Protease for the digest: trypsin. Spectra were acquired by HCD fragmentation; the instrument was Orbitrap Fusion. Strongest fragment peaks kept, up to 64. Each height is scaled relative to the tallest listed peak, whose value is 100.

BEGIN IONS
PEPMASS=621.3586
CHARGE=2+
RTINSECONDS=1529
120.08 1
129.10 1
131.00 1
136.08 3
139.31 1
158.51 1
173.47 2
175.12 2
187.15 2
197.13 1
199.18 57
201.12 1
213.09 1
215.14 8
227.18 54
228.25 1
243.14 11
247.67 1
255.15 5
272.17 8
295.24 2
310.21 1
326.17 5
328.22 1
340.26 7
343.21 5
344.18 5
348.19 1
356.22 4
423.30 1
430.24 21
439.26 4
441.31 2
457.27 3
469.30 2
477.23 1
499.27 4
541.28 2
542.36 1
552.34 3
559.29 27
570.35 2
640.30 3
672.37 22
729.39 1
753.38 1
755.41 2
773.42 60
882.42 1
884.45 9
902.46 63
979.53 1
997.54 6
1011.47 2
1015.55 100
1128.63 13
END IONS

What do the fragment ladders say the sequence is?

The neutral mass of the precursor (m/z 621.3586, 2+) is 1240.703 Da.

y ions: C-terminus first, starting mass water plus a proton (19.018):
y1 175.12: +156.10 = R
y2 272.17: +97.05 = P
y3 343.21: +71.04 = A
y4 430.24: +87.03 = S
y5 559.29: +129.05 = E
y6 672.37: +113.08 = L/I
y7 773.42: +101.05 = T
y8 902.46: +129.04 = E
y9 1015.55: +113.09 = L/I
y10 1128.63: +113.08 = L/I
Gap between the last y ion and the whole peptide (MH+): 113.08 = L/I

The b series is read from the N-terminus and starts from a proton (1.007):
b2 227.18: +226.17 = possibly L/I + L/I
b3 340.26: +113.08 = L/I
b4 469.30: +129.04 = E
b5 570.35: +101.05 = T

The peptide matched here is ILLETLESAPR; its mass is calculated as 1240.703 Da. These steps cannot tell L from I.

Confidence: 99%
Matched peaks: 175.12 y1+; 272.17 y2+; 343.21 y3+; 430.24 y4+; 559.29 y5+; 672.37 y6+; 773.42 y7+; 902.46 y8+; 1015.55 y9+; 1128.63 y10+; 227.18 b2+; 340.26 b3+; 469.30 b4+; 570.35 b5+; 255.15 y2-NH3+; 541.28 y5-H2O+; 755.41 y7-H2O+; 884.45 y8-H2O+; 997.54 y9-H2O+; 499.27 y9-H2O++; 552.34 b5-H2O+; 199.18 a2+; 441.31 a4+; 542.36 a5+; 187.15 internal TL-CO; 197.13 internal TL-H2O; 215.14 internal TL; 243.14 internal LE; 326.17 internal LET-H2O; 344.18 internal LET; 356.22 internal LLE; 457.27 internal LLET